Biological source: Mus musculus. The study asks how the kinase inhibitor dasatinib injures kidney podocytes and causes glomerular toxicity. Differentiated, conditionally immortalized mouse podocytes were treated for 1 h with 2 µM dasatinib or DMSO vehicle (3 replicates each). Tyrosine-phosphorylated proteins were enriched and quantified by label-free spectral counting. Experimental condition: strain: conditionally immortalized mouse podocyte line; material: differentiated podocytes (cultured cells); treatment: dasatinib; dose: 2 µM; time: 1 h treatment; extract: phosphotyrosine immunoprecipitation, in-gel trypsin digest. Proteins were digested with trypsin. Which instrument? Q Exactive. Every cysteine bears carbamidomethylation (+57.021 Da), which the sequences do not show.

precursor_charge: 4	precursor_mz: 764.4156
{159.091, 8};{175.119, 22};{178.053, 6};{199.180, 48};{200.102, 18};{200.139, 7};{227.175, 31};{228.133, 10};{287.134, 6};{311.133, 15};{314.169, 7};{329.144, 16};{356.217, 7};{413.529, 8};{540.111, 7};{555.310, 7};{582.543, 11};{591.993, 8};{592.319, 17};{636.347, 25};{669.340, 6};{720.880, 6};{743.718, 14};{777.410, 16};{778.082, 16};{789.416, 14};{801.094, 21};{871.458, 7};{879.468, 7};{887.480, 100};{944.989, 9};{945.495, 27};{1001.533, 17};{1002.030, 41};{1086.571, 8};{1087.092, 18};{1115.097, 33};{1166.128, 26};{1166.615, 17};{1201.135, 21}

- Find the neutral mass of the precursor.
  Computed: 3053.633 Da. Method: (m/z − 1.00728) × 4.

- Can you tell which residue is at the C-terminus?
  Arginine (R)

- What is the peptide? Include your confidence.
  LLEAQVATGGIIDPVHSHRLPVDVAYQR 99%

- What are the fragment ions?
  175.119  y1+
636.347  y5+
720.880  y12++
789.416  y13++
887.480  y15++
591.993  y15+++
944.989  y16++
1001.533  y17++
1115.097  y20++
777.410  y21+++
1201.135  y22++
801.094  y22+++
227.175  b2+
356.217  b3+
555.310  b5+
199.180  a2+
200.102  internal-AQ
200.139  internal-QV-CO
228.133  internal-QV
287.134  internal-ATGG
311.133  internal-EAQ-H2O
314.169  internal-LEA
329.144  internal-EAQ

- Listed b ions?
  b2, b3 and b5.